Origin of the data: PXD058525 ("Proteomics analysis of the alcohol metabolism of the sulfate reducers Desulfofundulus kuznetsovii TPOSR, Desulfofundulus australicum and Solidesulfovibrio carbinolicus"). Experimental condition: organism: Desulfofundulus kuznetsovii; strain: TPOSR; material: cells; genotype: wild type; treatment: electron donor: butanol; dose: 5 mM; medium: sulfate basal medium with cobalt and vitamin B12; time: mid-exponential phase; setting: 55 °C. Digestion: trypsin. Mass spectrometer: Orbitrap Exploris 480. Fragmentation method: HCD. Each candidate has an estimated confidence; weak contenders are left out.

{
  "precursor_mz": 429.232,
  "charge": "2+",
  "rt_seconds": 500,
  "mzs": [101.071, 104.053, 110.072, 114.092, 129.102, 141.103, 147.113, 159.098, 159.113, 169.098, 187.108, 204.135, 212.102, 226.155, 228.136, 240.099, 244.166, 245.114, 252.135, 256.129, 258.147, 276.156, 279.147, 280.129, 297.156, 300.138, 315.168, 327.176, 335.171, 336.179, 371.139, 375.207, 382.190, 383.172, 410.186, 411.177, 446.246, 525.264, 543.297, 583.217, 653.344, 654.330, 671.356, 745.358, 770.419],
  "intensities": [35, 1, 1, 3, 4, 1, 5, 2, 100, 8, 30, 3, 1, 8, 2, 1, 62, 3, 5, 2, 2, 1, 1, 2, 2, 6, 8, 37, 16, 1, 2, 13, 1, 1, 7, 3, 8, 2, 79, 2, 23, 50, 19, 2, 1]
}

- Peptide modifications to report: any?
  None.

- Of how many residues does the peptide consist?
  8 residues.

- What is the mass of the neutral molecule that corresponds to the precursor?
  Subtract 1.00728 from the m/z and multiply the result by 2: 856.449 Da.

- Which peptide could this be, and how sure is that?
  SVQPAMPK
Confidence: 99%

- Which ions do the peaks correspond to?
  * 147.11 = y_1
* 244.17 = y_2
* 375.21 = y_3
* 446.25 = y_4
* 543.30 = y_5
* 671.36 = y_6
* 336.18 = y_6²⁺
* 770.42 = y_7
* 187.11 = b_2
* 315.17 = b_3
* 129.10 = y_1-H2O
* 226.16 = y_2-H2O
* 654.33 = y_6-NH3
* 169.10 = b_2-H2O
* 297.16 = b_3-H2O
* 159.11 = a_2
* 228.14 = internal VQ
* 300.14 = internal PAM
* 101.07 = Q immonium
* 104.05 = M immonium